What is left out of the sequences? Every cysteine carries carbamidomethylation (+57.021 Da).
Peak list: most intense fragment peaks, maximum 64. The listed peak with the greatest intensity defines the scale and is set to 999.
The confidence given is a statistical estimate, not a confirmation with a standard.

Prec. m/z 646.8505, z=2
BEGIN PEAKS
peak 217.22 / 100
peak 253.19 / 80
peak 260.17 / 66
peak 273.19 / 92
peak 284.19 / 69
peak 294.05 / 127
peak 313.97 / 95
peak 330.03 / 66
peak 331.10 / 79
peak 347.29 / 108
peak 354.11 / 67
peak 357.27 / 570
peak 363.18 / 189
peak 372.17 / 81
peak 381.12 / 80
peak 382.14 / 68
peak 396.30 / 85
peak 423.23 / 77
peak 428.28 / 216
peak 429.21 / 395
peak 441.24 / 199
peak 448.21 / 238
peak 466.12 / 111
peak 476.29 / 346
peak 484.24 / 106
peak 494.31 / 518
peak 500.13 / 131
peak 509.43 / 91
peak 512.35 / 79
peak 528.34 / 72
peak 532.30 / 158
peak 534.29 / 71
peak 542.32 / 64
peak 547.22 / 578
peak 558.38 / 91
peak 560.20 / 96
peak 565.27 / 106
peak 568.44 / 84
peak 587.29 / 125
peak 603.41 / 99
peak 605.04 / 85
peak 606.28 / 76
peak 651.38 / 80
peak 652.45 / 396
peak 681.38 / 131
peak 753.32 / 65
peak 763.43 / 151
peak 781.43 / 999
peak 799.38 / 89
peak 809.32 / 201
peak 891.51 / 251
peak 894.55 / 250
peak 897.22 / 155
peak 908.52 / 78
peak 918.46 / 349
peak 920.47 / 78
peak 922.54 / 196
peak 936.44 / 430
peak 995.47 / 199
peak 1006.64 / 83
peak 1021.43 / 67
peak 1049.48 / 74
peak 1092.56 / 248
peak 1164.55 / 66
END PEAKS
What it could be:
  EAPTIESAHPIK - 99%
Molecular formula: C57H93N15O19 | Share of listed intensity explained: 52% | Cleavages seen: 9 of 11 | Residues the ladder does not order: E1-A2, I11-K12
Labelled peaks: {"260.17": "y(2)", "357.27": "y(3)", "494.31": "y(4)", "565.27": "y(5)", "652.45": "y(6)", "781.43": "y(7)", "894.55": "y(8)", "995.47": "y(9)", "1092.56": "y(10)", "512.35": "b(5)", "799.38": "b(8)", "936.44": "b(9)", "476.29": "y(4)-H2O", "763.43": "y(7)-H2O", "381.12": "b(4)-H2O", "918.46": "b(9)-H2O", "484.24": "a(5)", "908.52": "a(9)", "547.22": "y(10)(2+) or y(5)-H2O"}

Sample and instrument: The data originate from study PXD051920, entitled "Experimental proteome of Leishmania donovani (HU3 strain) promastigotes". Organism of origin: Leishmania donovani. Recorded for this sample: strain: HU3; material: promastigote cells; time: mid-logarithmic growth phase; medium: RPMI with 10% fetal bovine serum and hemin. The peptides result from digestion with trypsin. Data were collected on LTQ Orbitrap Velos. Expect fragment mass errors of up to 0.5 m/z.